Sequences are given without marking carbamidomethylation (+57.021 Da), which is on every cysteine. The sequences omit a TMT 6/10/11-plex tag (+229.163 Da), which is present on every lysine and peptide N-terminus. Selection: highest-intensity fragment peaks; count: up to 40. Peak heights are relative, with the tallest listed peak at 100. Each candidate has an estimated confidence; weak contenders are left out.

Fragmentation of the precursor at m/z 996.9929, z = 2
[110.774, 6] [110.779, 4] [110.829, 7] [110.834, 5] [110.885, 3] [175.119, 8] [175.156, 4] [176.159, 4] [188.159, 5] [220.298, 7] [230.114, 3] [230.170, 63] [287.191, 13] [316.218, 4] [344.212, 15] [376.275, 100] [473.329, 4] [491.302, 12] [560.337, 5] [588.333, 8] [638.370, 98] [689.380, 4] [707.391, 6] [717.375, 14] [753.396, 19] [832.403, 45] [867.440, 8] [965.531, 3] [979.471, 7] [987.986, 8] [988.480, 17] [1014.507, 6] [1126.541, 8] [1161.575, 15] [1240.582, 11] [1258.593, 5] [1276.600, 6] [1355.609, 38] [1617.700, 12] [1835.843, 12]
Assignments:
y1: 376.275
y3: 638.370
cleaved tag: 230.170
b6: 832.403
b10: 1355.609
y4: 753.396
precursor-17(2+): 988.480
b2: 344.212
y7: 1161.575
b5: 717.375
b1: 287.191
y2: 491.302
b12: 1617.700
b9: 1240.582
precursor-18(2+): 987.986
b4: 588.333
b8: 1126.541
y5: 867.440
b7: 979.471
y6: 1014.507
y8: 1276.600
a4: 560.337
y8-18: 1258.593
a5: 689.380
a2: 316.218
Putative IDs:
1) GGPFEDFFNN[Deamidated]FDK (99%)
Mods: deamidation on N10
Formula: C88[13C]8H131N17[15N]2O27
Theoretical neutral mass: 1991.9671 Da
Intensity explained: 87%
Bonds covered: 11 of 12
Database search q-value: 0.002
From protein: Probable periplasmic serine endoprotease DegP-like (DQK91_11640, A0A6P1ZI47)
Residues: 72-84
Taxon: Oceanidesulfovibrio marinus
Residues whose order the peaks leave open: P3-F4

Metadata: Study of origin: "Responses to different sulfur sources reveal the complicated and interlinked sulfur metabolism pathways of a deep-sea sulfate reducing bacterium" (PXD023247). Origin (species): Oceanidesulfovibrio marinus. Sample details: run type: fraction series; strain: CS1; material: cells. Protease used: trypsin. MS2 spectra: HCD, acquired on Q Exactive Plus.